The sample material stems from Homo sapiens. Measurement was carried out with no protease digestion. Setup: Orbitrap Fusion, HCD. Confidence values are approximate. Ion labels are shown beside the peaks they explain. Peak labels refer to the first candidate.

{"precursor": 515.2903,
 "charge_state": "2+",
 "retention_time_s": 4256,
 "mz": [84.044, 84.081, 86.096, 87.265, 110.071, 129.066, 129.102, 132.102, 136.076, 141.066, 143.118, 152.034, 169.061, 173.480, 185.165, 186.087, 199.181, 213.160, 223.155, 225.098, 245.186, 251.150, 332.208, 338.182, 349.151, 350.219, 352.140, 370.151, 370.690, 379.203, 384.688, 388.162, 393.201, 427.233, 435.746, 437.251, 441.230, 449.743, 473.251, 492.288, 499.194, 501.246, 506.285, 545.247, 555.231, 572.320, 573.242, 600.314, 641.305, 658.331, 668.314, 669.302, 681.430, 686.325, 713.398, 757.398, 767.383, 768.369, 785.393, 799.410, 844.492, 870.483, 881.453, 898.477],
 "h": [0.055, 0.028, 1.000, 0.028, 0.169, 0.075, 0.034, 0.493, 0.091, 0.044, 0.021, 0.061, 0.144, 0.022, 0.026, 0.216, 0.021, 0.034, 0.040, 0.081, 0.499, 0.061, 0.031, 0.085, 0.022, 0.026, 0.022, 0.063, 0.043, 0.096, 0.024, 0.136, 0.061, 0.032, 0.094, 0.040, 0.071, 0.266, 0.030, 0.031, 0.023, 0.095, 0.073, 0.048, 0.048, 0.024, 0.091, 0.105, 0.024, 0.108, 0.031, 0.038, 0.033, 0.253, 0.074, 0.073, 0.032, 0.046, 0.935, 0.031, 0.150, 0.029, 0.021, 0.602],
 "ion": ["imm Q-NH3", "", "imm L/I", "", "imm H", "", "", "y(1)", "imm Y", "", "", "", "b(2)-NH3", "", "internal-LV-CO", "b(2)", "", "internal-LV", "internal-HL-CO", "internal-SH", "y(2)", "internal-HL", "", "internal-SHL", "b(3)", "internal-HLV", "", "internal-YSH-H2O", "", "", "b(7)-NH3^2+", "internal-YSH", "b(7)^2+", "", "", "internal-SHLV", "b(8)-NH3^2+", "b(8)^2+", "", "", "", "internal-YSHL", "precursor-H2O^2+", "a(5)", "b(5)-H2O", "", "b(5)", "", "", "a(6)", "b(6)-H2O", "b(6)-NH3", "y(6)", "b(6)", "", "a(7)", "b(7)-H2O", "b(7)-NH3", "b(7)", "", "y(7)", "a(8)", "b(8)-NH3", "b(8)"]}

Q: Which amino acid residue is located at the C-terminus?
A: Leucine or isoleucine, written L/I.

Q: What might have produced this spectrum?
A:
#1 GQYSHLVLL (prob. 99%)

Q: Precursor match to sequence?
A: Calculated m/z 515.2900 implies an error of +0.5 ppm.

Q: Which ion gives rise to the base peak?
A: mz=86.096; ion=imm L/I; description=the immonium ion of leucine or isoleucine

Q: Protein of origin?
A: Pumilio homolog 3 (PUM3, Q15397), residues 397 to 405.